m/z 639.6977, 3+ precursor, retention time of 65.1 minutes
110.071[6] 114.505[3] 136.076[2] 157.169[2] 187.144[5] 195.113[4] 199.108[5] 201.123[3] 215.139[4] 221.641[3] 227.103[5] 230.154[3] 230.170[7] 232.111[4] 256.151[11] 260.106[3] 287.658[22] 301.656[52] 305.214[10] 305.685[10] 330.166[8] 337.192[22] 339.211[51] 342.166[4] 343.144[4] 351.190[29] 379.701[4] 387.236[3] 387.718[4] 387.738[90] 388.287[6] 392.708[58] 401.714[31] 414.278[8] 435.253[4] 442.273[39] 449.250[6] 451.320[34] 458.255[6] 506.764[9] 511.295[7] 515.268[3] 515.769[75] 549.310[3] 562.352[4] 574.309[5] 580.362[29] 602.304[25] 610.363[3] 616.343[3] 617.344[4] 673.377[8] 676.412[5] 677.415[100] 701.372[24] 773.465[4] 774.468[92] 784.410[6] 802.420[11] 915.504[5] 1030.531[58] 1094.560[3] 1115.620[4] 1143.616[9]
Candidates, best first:
1) [+304.2071]-HC[+57.0215]VTLDLPPEK[+304.2071] | 99%
PTMs: a TMTpro tag on the N-terminus, carbamidomethylation on C2 and a TMTpro tag on K11; Theoretical neutral mass: 1916.0687 Da; Precursor error: +1.4 ppm; Intensity explained: 86%; Bonds covered: 10 of 10; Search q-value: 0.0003; Protein match: Leucine-rich PPR motif-containing protein, mitochondrial (Lrpprc, Q6PB66); Precursor neutral mass: 1916.071 Da
Annotation: 110.071: imm H, 187.144: int. TL-CO, 195.113: int. PP, 199.108: int. PE-CO, 201.123: int. VT, 215.139: int. TL, 221.641: b1(2+), 227.103: int. PE, 232.111: int. C[+57.0215]V-CO, 260.106: int. C[+57.0215]V, 301.656: b2(2+), 305.214: whole tag, 330.166: int. TLD, 339.211: y3(2+), 351.190: b3(2+), 387.738: y4(2+), 392.708: b4-H2O(2+), 401.714: b4(2+), 414.278: a1, 442.273: b1, 449.250: b5-H2O(2+), 451.320: y1, 458.255: b5(2+), 506.764: b6-H2O(2+), 515.769: b6(2+), 562.352: y2-H2O, 574.309: a2, 580.362: y2, 602.304: b2, 673.377: a3, 677.415: y3, 701.372: b3, 774.468: y4, 784.410: b4-H2O, 802.420: b4, 915.504: b5, 1030.531: b6, 1115.620: a7, 1143.616: b7

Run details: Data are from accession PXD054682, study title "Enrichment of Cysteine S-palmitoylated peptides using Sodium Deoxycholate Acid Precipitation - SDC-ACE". Species in the dataset: Acyrthosiphon pisum and Mus musculus. Recorded for this sample: material: tissue membrane protein fraction (pooled TMT mix of six tissues); tmt channels: kidney, heart, brain, liver, brown adipose tissue, white adipose tissue (2 replicates each), tissue mixture; extract: SDC-ACE enriched de-palmitoylated peptides; method: TMTpro labelling, high pH RP fractionation, Orbitrap Exploris 480, HCD; fraction: high pH fraction 05. Proteolytic enzyme: trypsin. Fragmentation = HCD.